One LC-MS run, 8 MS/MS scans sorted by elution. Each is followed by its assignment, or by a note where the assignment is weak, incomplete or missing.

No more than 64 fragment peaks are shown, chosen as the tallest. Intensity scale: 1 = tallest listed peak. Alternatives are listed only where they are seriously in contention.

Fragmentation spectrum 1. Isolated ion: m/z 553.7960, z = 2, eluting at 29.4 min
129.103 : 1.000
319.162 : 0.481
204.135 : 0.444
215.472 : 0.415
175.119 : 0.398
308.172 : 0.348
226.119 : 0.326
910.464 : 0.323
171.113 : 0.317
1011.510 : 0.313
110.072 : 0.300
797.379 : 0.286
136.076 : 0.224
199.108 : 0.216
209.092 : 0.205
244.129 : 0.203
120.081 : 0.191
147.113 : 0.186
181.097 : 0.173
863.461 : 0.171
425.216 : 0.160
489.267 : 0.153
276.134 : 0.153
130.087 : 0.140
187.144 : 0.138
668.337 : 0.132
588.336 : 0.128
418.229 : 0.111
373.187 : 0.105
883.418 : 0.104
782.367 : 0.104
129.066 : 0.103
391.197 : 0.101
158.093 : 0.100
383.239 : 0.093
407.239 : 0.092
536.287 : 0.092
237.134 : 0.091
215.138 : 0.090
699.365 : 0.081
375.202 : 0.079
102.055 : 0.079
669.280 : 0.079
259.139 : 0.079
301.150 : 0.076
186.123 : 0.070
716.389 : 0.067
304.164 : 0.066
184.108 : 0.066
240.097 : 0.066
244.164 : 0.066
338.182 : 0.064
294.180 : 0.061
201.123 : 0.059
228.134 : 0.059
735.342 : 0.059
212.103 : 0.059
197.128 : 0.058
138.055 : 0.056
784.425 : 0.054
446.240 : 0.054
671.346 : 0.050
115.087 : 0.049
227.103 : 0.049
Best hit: DKFQVAVN[+0.9840]GK
Confidence: 0.99
Intensity explained: 41%
Cleavages seen: 8 of 9
Residues the ladder does not order: D1-K2
Labelled peaks: 129.103 is y1-H2O+; 319.162 is y3+; 204.135 is y2+; 226.119 is b2-H2O+; 244.129 is b2+; 120.081 is Imm-F; 147.113 is y1+; 863.461 is y8+; 489.267 is y5+; 130.087 is y1-NH3+; 588.336 is y6+; 418.229 is y4+; 373.187 is b3-H2O+; 391.197 is b3+; 699.365 is y7-NH3+; 375.202 is internal FQV; 301.150 is b5-NH3++; 186.123 is y2-H2O+; 716.389 is y7+; 446.240 is internal FQVA; 671.346 is b6-H2O+; 227.103 is b2-NH3+

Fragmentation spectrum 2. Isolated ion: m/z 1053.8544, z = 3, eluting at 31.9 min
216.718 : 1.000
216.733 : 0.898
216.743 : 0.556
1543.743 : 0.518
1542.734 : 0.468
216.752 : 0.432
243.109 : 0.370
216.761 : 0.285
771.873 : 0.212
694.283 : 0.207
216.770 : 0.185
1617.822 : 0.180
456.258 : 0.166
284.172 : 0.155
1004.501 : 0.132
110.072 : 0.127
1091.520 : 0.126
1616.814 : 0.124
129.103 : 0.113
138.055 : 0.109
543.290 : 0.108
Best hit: GGQVSLTVHGTQQVHSPPEQSPVQANSSSSK with an M+1 precursor
Confidence: 0.60
Labelled peaks: 1543.743 is y15+ 13C; 1542.734 is y15+; 243.109 is b3+; 771.873 is y15++; 1617.822 is b16+ 13C; 1004.501 is y10+; 110.072 is Imm-H; 1091.520 is y11+; 1616.814 is b16+; 129.103 is y1-H2O+

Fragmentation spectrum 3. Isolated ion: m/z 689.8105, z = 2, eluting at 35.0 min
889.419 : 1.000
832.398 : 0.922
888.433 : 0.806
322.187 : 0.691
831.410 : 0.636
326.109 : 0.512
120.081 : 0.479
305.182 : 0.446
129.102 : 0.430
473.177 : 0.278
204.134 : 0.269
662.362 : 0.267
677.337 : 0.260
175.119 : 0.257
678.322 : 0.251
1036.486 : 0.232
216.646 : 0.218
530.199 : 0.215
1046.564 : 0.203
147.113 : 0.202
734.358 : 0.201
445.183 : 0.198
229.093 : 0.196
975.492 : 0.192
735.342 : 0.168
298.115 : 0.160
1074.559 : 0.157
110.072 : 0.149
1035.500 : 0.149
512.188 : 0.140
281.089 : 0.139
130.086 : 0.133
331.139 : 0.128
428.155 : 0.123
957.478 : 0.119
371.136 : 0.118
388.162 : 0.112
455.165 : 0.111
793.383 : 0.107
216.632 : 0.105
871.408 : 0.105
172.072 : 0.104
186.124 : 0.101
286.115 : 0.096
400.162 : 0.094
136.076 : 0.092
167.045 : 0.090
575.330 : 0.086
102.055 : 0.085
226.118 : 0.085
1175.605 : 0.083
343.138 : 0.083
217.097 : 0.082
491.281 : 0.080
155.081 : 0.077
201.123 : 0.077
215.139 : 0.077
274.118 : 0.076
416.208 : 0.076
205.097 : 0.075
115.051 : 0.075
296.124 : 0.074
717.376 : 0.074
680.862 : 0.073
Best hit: GGGGNFGPGPGSN[+0.9840]FR
Confidence: 0.80
Also possible: GGGGN[+0.9840]FGPGPGSNFR [0.05]
The peaks do not settle the modification site.
Labelled peaks (top candidate): 889.419 is y9+; 832.398 is y8+; 322.187 is y2+; 326.109 is b5-NH3+; 120.081 is Imm-F; 473.177 is b6-NH3+; 175.119 is y1+; 678.322 is y6+; 1036.486 is y10+; 530.199 is b7-NH3+; 229.093 is b4+; 735.342 is y7+; 871.408 is y9-H2O+; 172.072 is b3+; 286.115 is internal GGGN; 343.138 is b5+; 155.081 is internal GP; 205.097 is internal FG; 115.051 is b2+

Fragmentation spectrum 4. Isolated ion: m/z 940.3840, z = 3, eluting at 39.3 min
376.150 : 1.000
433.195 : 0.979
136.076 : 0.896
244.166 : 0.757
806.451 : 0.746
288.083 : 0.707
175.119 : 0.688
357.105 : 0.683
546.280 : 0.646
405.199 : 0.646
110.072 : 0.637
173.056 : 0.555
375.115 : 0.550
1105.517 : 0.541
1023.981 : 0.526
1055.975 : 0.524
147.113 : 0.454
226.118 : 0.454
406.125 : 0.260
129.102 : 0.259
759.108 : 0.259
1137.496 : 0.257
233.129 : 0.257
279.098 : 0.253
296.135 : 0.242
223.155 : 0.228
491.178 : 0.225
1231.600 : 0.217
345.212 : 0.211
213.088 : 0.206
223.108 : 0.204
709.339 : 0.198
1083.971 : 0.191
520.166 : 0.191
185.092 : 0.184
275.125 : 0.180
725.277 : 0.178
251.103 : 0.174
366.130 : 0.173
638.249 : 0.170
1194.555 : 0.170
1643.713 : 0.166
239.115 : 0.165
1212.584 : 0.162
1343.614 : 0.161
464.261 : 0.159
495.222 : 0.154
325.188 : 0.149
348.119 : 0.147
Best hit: DGDSYDPYDFSDTEEEM[+15.9949]PQVHTPK with an M+1 precursor
Confidence: 0.90
Intensity explained: 53%
Cleavages seen: 8 of 23
Residues the ladder does not order: D1-G2, Y5-F10, S11-M17, P18-H21
Labelled peaks: 376.150 is internal YDP; 136.076 is Imm-Y; 244.166 is y2+; 806.451 is y7+; 288.083 is b3+; 357.105 is b4-H2O+; 110.072 is Imm-H; 173.056 is b2+; 375.115 is b4+; 147.113 is y1+; 406.125 is internal EEM[+15.9949]; 129.102 is y1-H2O+; 233.129 is y4-NH3++; 491.178 is internal DPYD; 345.212 is y3+; 520.166 is b5-H2O+; 725.277 is internal PYDFSD; 366.130 is internal DSY; 1194.555 is y10-NH3+; 1643.713 is y14+; 464.261 is y4-H2O+; 325.188 is internal PQV; 348.119 is internal DSY-H2O

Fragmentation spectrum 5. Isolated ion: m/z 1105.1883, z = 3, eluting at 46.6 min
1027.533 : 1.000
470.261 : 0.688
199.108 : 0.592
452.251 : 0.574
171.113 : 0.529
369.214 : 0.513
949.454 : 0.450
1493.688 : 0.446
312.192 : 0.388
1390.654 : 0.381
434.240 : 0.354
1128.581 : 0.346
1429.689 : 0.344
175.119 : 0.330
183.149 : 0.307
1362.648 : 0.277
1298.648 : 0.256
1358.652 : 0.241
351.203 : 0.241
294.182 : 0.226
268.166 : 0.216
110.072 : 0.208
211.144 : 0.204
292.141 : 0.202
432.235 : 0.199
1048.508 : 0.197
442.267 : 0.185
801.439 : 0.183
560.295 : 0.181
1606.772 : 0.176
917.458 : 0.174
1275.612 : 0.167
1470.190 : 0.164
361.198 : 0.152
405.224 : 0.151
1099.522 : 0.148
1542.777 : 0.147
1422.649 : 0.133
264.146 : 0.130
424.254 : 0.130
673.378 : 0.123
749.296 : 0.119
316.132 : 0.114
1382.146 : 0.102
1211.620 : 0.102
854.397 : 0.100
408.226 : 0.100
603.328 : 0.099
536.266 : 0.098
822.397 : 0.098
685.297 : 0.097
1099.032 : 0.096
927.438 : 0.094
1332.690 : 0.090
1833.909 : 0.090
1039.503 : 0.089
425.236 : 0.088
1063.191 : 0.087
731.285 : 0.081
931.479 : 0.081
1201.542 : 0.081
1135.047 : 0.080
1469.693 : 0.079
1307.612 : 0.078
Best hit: TPIGTPAM[+31.9898]NMATPTPGHIMSM[+15.9949]TPEQLQAWR
Confidence: 0.30
Also possible: TPLGTPAM[+31.9898]NMATPTPGHLMSM[+15.9949]TPEQLQAWR [0.30]; TPIGTPAMNM[+31.9898]ATPTPGHIMSM[+15.9949]TPEQLQAWR [0.20]
Labelled peaks (top candidate): 1027.533 is y8+; 470.261 is b5+; 199.108 is b2+; 452.251 is b5-H2O+; 171.113 is a2+; 369.214 is b4+; 949.454 is y16++; 1493.688 is y12+; 312.192 is b3+; 1390.654 is y25-CH4SO++; 1128.581 is y9+; 1429.689 is y12-CH4SO+; 175.119 is y1+; 183.149 is internal PI-CO; 1362.648 is y11+; 1298.648 is y11-CH4SO+; 351.203 is b4-H2O+; 294.182 is b3-H2O+; 268.166 is internal PIG; 110.072 is Imm-H; 211.144 is internal PI; 292.141 is internal PGH; 432.235 is y3+; 1048.508 is y18++; 442.267 is a5+; 801.439 is y6+; 560.295 is y4+; 1606.772 is y13+; 917.458 is y16-CH4SO++; 1275.612 is y10+; 361.198 is y2+; 405.224 is internal PGHI; 1099.522 is p-NH3+++; 1542.777 is y13-CH4SO+; 1422.649 is y25++; 673.378 is y5+; 1211.620 is y10-CH4SO+; 854.397 is b17++; 603.328 is internal PTPGHI; 536.266 is internal PGHIM; 1099.032 is y19++; 1833.909 is y16-CH4SO+; 1039.503 is y18-H2O++

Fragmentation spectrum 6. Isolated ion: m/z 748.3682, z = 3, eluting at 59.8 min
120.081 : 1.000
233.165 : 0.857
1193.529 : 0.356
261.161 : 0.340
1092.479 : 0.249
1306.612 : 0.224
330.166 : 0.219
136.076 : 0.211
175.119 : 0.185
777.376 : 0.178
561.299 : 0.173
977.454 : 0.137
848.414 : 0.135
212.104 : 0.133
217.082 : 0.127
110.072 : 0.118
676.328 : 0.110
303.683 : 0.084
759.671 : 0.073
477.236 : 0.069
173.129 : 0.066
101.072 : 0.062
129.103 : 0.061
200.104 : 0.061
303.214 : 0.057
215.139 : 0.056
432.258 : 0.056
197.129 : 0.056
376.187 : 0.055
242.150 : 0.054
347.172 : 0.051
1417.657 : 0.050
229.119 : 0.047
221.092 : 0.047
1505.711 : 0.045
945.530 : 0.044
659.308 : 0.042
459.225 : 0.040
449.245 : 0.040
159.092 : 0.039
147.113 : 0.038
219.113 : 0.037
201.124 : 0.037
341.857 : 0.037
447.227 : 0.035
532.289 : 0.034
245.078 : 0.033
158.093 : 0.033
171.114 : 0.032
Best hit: FLTDLFAQLTDEATDEEKR with an M+1 precursor
Confidence: 0.99
Intensity explained: 83%
Cleavages seen: 14 of 18
Residues the ladder does not order: F1-L2, T3-D4, L5-F6, A7-Q8
Labelled peaks: 120.081 is Imm-F; 233.165 is a2+; 1193.529 is y10+; 261.161 is b2+; 1092.479 is y9+; 1306.612 is y11+; 330.166 is internal LTD; 175.119 is y1+; 777.376 is y6+; 561.299 is y4+; 977.454 is y8+; 848.414 is y7+; 217.082 is internal TD; 676.328 is y5+; 477.236 is b4+; 101.072 is Imm-Q; 200.104 is internal AQ; 303.214 is y2+; 215.139 is internal LT; 432.258 is y3+; 197.129 is internal LT-H2O; 376.187 is internal DLF; 242.150 is internal QL; 347.172 is internal FAQ; 1417.657 is y12-NH3+; 229.119 is internal DL; 1505.711 is y13+; 459.225 is b4-H2O+; 219.113 is internal FA; 201.124 is internal DL-CO; 447.227 is internal DLFA; 245.078 is internal DE; 158.093 is y1-NH3+

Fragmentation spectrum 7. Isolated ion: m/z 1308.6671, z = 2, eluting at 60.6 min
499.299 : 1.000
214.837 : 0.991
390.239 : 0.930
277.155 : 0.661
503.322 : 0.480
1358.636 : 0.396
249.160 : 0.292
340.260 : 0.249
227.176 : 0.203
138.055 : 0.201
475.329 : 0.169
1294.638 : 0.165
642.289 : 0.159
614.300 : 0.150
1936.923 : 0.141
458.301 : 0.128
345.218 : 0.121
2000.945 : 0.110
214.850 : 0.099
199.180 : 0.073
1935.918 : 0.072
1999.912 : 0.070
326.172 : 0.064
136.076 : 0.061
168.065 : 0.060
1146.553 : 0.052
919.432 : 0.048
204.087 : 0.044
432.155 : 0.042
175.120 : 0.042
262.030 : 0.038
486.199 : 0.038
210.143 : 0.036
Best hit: LYILLPLDC[+57.0215]GVPDNLSM[+15.9949]ADPNIR with an M+1 precursor
Confidence: 0.90
Intensity explained: 73%
Cleavages seen: 9 of 22
Residues the ladder does not order: L1-Y2, P6-V11, P12-D13, N14-L15, S16-D19, P20-I22
Labelled peaks: 499.299 is y4+; 390.239 is b3+; 277.155 is b2+; 503.322 is b4+; 1358.636 is y12+; 249.160 is a2+; 340.260 is internal ILL; 227.176 is internal IL; 475.329 is a4+; 1294.638 is y12-CH4SO+; 642.289 is internal PLDC[+57.0215]GV; 1936.923 is y18-CH4SO+ 13C; 199.180 is internal IL-CO; 1935.918 is y18-CH4SO+; 1999.912 is y18+; 326.172 is internal PLD; 136.076 is Imm-Y; 1146.553 is y10+; 919.432 is y8+; 432.155 is internal DC[+57.0215]GV; 175.120 is y1+; 486.199 is internal PLDC[+57.0215]

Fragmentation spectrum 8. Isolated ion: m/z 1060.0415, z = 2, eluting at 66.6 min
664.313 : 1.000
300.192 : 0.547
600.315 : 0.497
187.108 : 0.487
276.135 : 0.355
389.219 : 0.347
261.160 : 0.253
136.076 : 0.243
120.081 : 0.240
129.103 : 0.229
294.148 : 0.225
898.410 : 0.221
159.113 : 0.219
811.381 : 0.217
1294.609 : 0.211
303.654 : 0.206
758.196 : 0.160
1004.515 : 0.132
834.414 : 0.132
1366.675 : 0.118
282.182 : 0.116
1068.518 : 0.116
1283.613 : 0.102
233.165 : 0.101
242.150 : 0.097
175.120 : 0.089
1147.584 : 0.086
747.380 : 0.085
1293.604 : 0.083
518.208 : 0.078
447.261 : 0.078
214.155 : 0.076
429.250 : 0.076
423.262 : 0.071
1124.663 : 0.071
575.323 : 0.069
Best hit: SVLFQIFSQGISFPSWM[+15.9949]K with an M+1 precursor
Confidence: 0.98
Intensity explained: 84%
Cleavages seen: 10 of 17
Residues the ladder does not order: S1-V2, I6-F7, S8-Q9, G10-I11, P14-W16, M17-K18
Labelled peaks: 664.313 is y5+; 300.192 is b3+; 600.315 is y5-CH4SO+; 187.108 is b2+; 276.135 is internal FQ; 389.219 is internal LFQ; 261.160 is internal LF; 120.081 is Imm-F; 129.103 is y1-H2O+; 294.148 is y2+; 898.410 is y7+; 159.113 is a2+; 811.381 is y6+; 1004.515 is y9-CH4SO+; 834.414 is y7-CH4SO+; 1366.675 is y12-CH4SO+; 282.182 is b3-H2O+; 1068.518 is y9+; 1283.613 is y11+; 233.165 is internal LF-CO; 242.150 is internal QI; 747.380 is y6-CH4SO+; 518.208 is internal PSWM[+15.9949]; 447.261 is b4+; 214.155 is internal QI-CO; 429.250 is b4-H2O+; 575.323 is b5+

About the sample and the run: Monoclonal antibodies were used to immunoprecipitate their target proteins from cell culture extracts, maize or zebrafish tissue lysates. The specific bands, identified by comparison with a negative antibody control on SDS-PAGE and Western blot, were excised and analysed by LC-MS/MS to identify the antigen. Conditions of this sample: material: SDS-PAGE gel band of immunoprecipitate; treatment: immunoprecipitation with monoclonal antibody; extract: antibody pull-down, in-gel digest. Protein digestion was performed with trypsin. Fragmented by HCD.